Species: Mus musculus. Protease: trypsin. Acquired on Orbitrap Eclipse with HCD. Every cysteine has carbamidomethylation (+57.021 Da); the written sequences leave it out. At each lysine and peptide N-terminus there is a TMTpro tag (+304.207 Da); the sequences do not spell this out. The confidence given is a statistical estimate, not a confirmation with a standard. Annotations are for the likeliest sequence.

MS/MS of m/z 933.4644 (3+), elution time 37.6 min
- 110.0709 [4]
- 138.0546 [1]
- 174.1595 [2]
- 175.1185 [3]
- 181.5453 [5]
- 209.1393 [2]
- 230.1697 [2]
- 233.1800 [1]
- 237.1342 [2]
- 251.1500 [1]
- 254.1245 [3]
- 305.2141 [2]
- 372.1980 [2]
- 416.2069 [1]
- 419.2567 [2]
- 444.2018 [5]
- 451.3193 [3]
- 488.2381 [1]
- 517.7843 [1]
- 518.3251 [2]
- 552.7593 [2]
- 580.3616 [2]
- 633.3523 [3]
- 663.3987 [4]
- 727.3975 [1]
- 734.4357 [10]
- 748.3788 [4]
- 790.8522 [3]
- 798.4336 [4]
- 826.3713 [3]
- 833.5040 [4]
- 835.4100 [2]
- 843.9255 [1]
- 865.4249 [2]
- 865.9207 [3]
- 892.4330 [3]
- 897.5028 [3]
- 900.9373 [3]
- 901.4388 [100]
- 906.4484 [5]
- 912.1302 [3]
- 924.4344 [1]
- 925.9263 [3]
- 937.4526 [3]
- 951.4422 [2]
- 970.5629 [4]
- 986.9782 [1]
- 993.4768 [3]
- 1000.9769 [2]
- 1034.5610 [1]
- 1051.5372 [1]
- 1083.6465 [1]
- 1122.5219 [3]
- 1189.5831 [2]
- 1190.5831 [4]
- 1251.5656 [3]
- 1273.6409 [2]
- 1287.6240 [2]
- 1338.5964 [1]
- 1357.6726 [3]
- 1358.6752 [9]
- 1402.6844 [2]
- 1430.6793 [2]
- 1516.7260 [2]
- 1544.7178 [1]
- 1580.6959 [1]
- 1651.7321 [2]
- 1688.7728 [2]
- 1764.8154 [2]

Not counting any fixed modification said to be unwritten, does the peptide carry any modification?
Yes, the peptide has oxidation on M18.

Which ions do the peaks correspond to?
451.32 [y_1+ +K], 580.36 [y_2+ +E], 727.40 [y_3+ +M[+15.9949]], 798.43 [y_4+ +A], 897.50 [y_5+ +V], 1034.56 [y_6+ +H], 517.78 [y_6++], 419.26 [b_1+ +N], 518.33 [b_2+ +V], 633.35 [b_3+ +D], 748.38 [b_4+ +D], 835.41 [b_5+ +S], 906.45 [b_6+ +A], 993.48 [b_7+ +S], 1122.52 [b_8+ +E], 1251.57 [b_9+ +E], 1338.60 [b_10+ +S], 1580.70 [b_12+ +NQ], 1651.73 [b_13+ +A], 1764.82 [b_14+ +L], 951.44 [b_15++ +H], 1000.98 [b_16++ +V], 663.40 [y_3-CH4SO+], 734.44 [y_4-CH4SO+], 833.50 [y_5-CH4SO+], 970.56 [y_6-CH4SO+], 1083.65 [y_7-CH4SO+], 912.13 [parent-CH4SO+++], 110.07 [imm. H], 305.21 [intact tag]

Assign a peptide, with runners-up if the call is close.
NVDDSASEESNQALHVAM[+15.9949]EK
How sure: 99%

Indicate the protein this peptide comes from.
Golgin subfamily A member 2 (Golga2, Q921M4), residues 785 to 804.